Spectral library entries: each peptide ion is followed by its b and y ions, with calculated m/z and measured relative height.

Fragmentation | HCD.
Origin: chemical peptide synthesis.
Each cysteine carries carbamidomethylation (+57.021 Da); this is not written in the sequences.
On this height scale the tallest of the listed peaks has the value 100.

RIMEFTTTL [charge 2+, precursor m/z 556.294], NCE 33
<pre>
mz 132.102 abund 65 "y(1)";
mz 233.150 abund 96 "y(2)";
mz 270.192 abund 6 "b(2)";
mz 389.699 abund 11 "b(6)²⁺";
mz 401.233 abund 15 "b(3)";
mz 530.276 abund 100 "b(4)";
mz 677.344 abund 90 "b(5)";
mz 778.392 abund 76 "b(6)";
mz 879.439 abund 76 "b(7)";
mz 980.487 abund 35 "b(8)"
</pre>

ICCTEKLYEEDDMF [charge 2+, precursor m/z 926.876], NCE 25
<pre>
mz 166.086 abund 14 "y(1)";
mz 274.122 abund 86 "b(2)";
mz 297.127 abund 50 "y(2)";
mz 434.153 abund 15 "b(3)";
mz 599.268 abund 11 "b(9)²⁺";
mz 663.789 abund 12 "b(10)²⁺";
mz 721.302 abund 25 "b(11)²⁺";
mz 778.816 abund 100 "b(12)²⁺";
mz 905.422 abund 59 "b(7)";
mz 1068.485 abund 58 "b(8)";
mz 1189.508 abund 10 "y(9)";
mz 1197.528 abund 36 "b(9)";
mz 1441.597 abund 16 "b(11)";
mz 1556.624 abund 46 "b(12)"
</pre>

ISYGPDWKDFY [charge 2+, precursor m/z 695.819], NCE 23
<pre>
mz 182.081 abund 31 "y(1)";
mz 201.123 abund 26 "b(2)";
mz 329.150 abund 10 "y(2)";
mz 364.187 abund 4 "b(3)";
mz 421.208 abund 16 "b(4)";
mz 444.177 abund 1 "y(3)";
mz 485.719 abund 18 "y(7)²⁺";
mz 514.230 abund 8 "y(8)²⁺";
mz 518.261 abund 1 "b(5)";
mz 531.748 abund 6 "b(9)²⁺";
mz 572.271 abund 12 "y(4)";
mz 595.761 abund 100 "y(9)²⁺";
mz 605.282 abund 20 "b(10)²⁺";
mz 633.288 abund 6 "b(6)";
mz 639.277 abund 17 "y(10)²⁺";
mz 758.351 abund 12 "y(5)";
mz 819.367 abund 5 "b(7)";
mz 873.378 abund 2 "y(6)";
mz 947.462 abund 4 "b(8)";
mz 970.430 abund 44 "y(7)";
mz 1027.452 abund 51 "y(8)";
mz 1062.489 abund 13 "b(9)";
mz 1190.515 abund 29 "y(9)";
mz 1209.557 abund 24 "b(10)";
mz 1277.547 abund 22 "y(10)"
</pre>

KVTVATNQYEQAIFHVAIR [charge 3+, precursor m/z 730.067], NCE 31
<pre>
mz 175.119 abund 32 "y(1)";
mz 228.171 abund 23 "b(2)";
mz 288.203 abund 13 "y(2)";
mz 298.187 abund 21 "y(5)²⁺";
mz 329.218 abund 70 "b(3)";
mz 359.240 abund 44 "y(3)";
mz 371.722 abund 18 "y(6)²⁺";
mz 458.309 abund 27 "y(4)";
mz 463.782 abund 8 "y(8)²⁺";
mz 499.324 abund 7 "b(5)";
mz 527.811 abund 9 "y(9)²⁺";
mz 592.333 abund 8 "y(10)²⁺";
mz 595.367 abund 58 "y(5)";
mz 600.372 abund 11 "b(6)";
mz 667.341 abund 9 "b(12)²⁺";
mz 673.864 abund 14 "y(11)²⁺";
mz 737.894 abund 12 "y(12)²⁺";
mz 742.436 abund 100 "y(6)";
mz 794.915 abund 18 "y(13)²⁺";
mz 842.473 abund 16 "b(8)";
mz 855.520 abund 47 "y(7)";
mz 880.958 abund 13 "y(15)²⁺";
mz 926.557 abund 40 "y(8)";
mz 930.492 abund 76 "y(16)²⁺";
mz 981.016 abund 33 "y(17)²⁺";
mz 1030.550 abund 16 "y(18)²⁺";
mz 1054.616 abund 39 "y(9)";
mz 1183.658 abund 35 "y(10)";
mz 1333.675 abund 9 "b(12)";
mz 1346.722 abund 27 "y(11)"
</pre>

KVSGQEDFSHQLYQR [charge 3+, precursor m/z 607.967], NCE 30
<pre>
mz 175.119 abund 21 "y(1)";
mz 228.171 abund 8 "b(2)";
mz 303.178 abund 8 "y(2)";
mz 315.203 abund 2 "b(3)";
mz 422.725 abund 18 "y(6)²⁺";
mz 466.241 abund 26 "y(3)";
mz 539.775 abund 14 "y(8)²⁺";
mz 558.259 abund 6 "b(10)²⁺";
mz 579.325 abund 31 "y(4)";
mz 597.289 abund 8 "y(9)²⁺";
mz 622.289 abund 14 "b(11)²⁺";
mz 629.325 abund 2 "b(6)";
mz 661.810 abund 3 "y(10)²⁺";
mz 678.831 abund 4 "b(12)²⁺";
mz 707.383 abund 33 "y(5)";
mz 725.839 abund 4 "y(11)²⁺";
mz 744.352 abund 11 "b(7)";
mz 754.350 abund 16 "y(12)²⁺";
mz 797.866 abund 100 "y(13)²⁺";
mz 824.392 abund 2 "b(14)²⁺";
mz 844.442 abund 14 "y(6)";
mz 847.400 abund 36 "y(14)²⁺";
mz 891.421 abund 4 "b(8)";
mz 931.474 abund 13 "y(7)";
mz 978.453 abund 7 "b(9)";
mz 1078.543 abund 4 "y(8)";
mz 1115.512 abund 2 "b(10)";
mz 1193.570 abund 3 "y(9)";
mz 1322.612 abund 3 "y(10)"
</pre>

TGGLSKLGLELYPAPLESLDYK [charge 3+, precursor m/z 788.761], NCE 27
<pre>
mz 147.113 abund 2 "y(1)";
mz 159.076 abund 4 "b(2)";
mz 216.098 abund 6 "b(3)";
mz 310.176 abund 12 "y(2)";
mz 329.182 abund 6 "b(4)";
mz 414.253 abund 1 "b(9)²⁺";
mz 416.214 abund 2 "b(5)";
mz 425.203 abund 2 "y(3)";
mz 478.774 abund 25 "b(10)²⁺";
mz 482.753 abund 44 "y(8)²⁺";
mz 518.271 abund 4 "y(9)²⁺";
mz 535.316 abund 21 "b(11)²⁺";
mz 538.287 abund 3 "y(4)";
mz 544.309 abund 5 "b(6)";
mz 566.798 abund 53 "y(10)²⁺";
mz 616.848 abund 6 "b(12)²⁺";
mz 625.319 abund 5 "y(5)";
mz 648.330 abund 13 "y(11)²⁺";
mz 657.393 abund 5 "b(7)";
mz 665.374 abund 3 "b(13)²⁺";
mz 700.893 abund 1 "b(14)²⁺";
mz 714.414 abund 2 "b(8)";
mz 754.362 abund 6 "y(6)";
mz 827.499 abund 6 "b(9)";
mz 867.446 abund 4 "y(7)";
mz 956.541 abund 33 "b(10)";
mz 964.499 abund 52 "y(8)";
mz 1018.551 abund 2 "y(18)²⁺";
mz 1035.536 abund 10 "y(9)";
mz 1069.625 abund 45 "b(11)";
mz 1103.604 abund 1 "y(20)²⁺";
mz 1132.589 abund 100 "y(10)";
mz 1232.688 abund 25 "b(12)";
mz 1295.652 abund 6 "y(11)";
mz 1400.778 abund 3 "b(14)";
mz 1408.736 abund 1 "y(12)"
</pre>

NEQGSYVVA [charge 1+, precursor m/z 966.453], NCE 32
<pre>
mz 189.123 abund 13 "y(2)";
mz 244.093 abund 89 "b(2)";
mz 372.151 abund 100 "b(3)";
mz 429.173 abund 57 "b(4)";
mz 516.205 abund 36 "b(5)";
mz 679.268 abund 27 "b(6)";
mz 778.337 abund 26 "b(7)";
mz 877.405 abund 4 "b(8)"
</pre>

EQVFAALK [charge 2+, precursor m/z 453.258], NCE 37
<pre>
mz 147.113 abund 90 "y(1)";
mz 258.108 abund 19 "b(2)";
mz 260.197 abund 88 "y(2)";
mz 331.234 abund 66 "y(3)";
mz 402.271 abund 100 "y(4)";
mz 549.340 abund 87 "y(5)";
mz 648.408 abund 37 "y(6)"
</pre>

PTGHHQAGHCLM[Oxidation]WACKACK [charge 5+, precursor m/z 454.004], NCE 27
<pre>
mz 147.113 abund 45 "y(1)";
mz 199.108 abund 24 "b(2)";
mz 265.627 abund 36 "b(5)²⁺";
mz 307.143 abund 26 "y(2)";
mz 308.479 abund 28 "y(7)³⁺";
mz 308.479 abund 28 "b(9)³⁺";
mz 329.656 abund 27 "b(6)²⁺";
mz 361.823 abund 35 "b(10)³⁺";
mz 378.181 abund 81 "y(3)";
mz 393.188 abund 86 "b(4)";
mz 399.517 abund 31 "b(11)³⁺";
mz 448.529 abund 94 "y(10)³⁺";
mz 448.529 abund 94 "b(12)³⁺";
mz 462.215 abund 76 "y(7)²⁺";
mz 462.215 abund 76 "b(9)²⁺";
mz 506.276 abund 49 "y(4)";
mz 513.223 abund 18 "y(12)³⁺";
mz 535.733 abund 44 "y(8)²⁺";
mz 536.902 abund 43 "y(13)³⁺";
mz 542.230 abund 27 "b(10)²⁺";
mz 592.275 abund 38 "y(9)²⁺";
mz 625.274 abund 39 "y(15)³⁺";
mz 666.306 abund 82 "y(5)";
mz 672.290 abund 100 "y(10)²⁺";
mz 672.290 abund 100 "b(12)²⁺";
mz 737.343 abund 51 "y(6)";
mz 923.423 abund 30 "y(7)";
mz 923.423 abund 30 "b(9)"
</pre>

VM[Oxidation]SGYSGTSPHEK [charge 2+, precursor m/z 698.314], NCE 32
<pre>
mz 147.113 abund 10 "y(1)";
mz 247.111 abund 32 "b(2)";
mz 276.155 abund 7 "y(2)";
mz 334.143 abund 8 "b(3)";
mz 391.165 abund 6 "b(4)";
mz 413.214 abund 7 "y(3)";
mz 510.267 abund 40 "y(4)";
mz 531.746 abund 2 "y(10)²⁺";
mz 575.262 abund 2 "y(11)²⁺";
mz 597.299 abund 9 "y(5)";
mz 648.780 abund 13 "y(12)²⁺";
mz 698.347 abund 37 "y(6)";
mz 755.368 abund 28 "y(7)";
mz 842.400 abund 56 "y(8)";
mz 1005.464 abund 17 "y(9)";
mz 1062.485 abund 25 "y(10)";
mz 1149.517 abund 100 "y(11)"
</pre>

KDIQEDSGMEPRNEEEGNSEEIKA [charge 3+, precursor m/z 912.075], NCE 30
<pre>
mz 218.150 abund 100 "y(2)";
mz 244.129 abund 21 "b(2)";
mz 331.234 abund 38 "y(3)";
mz 357.213 abund 29 "b(3)";
mz 485.272 abund 11 "b(4)";
mz 729.341 abund 33 "b(6)";
mz 801.374 abund 66 "y(14)²⁺";
mz 879.884 abund 35 "b(15)²⁺";
mz 944.405 abund 14 "b(16)²⁺";
mz 972.916 abund 15 "b(17)²⁺";
mz 1003.442 abund 34 "y(18)²⁺";
mz 1004.435 abund 23 "b(9)";
mz 1029.937 abund 24 "b(18)²⁺";
mz 1060.955 abund 29 "y(19)²⁺";
mz 1073.453 abund 21 "b(19)²⁺";
mz 1125.477 abund 27 "y(20)²⁺";
mz 1133.478 abund 28 "b(10)";
mz 1137.974 abund 32 "b(20)²⁺";
mz 1189.506 abund 15 "y(21)²⁺";
mz 1202.496 abund 86 "b(21)²⁺";
mz 1259.038 abund 24 "b(22)²⁺";
mz 1303.562 abund 19 "y(23)²⁺"
</pre>

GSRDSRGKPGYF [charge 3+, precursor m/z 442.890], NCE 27
<pre>
mz 145.061 abund 1 "b(2)";
mz 166.086 abund 16 "y(1)";
mz 301.162 abund 1 "b(3)";
mz 329.150 abund 3 "y(2)";
mz 330.165 abund 1 "b(6)²⁺";
mz 358.675 abund 1 "b(7)²⁺";
mz 416.189 abund 70 "b(4)";
mz 422.723 abund 5 "b(8)²⁺";
mz 456.240 abund 100 "y(8)²⁺";
mz 471.249 abund 1 "b(9)²⁺";
mz 483.224 abund 2 "y(4)";
mz 499.760 abund 12 "b(10)²⁺";
mz 513.754 abund 1 "y(9)²⁺";
mz 581.292 abund 28 "b(11)²⁺";
mz 611.319 abund 1 "y(5)";
mz 668.340 abund 1 "y(6)";
mz 716.343 abund 1 "b(7)"
</pre>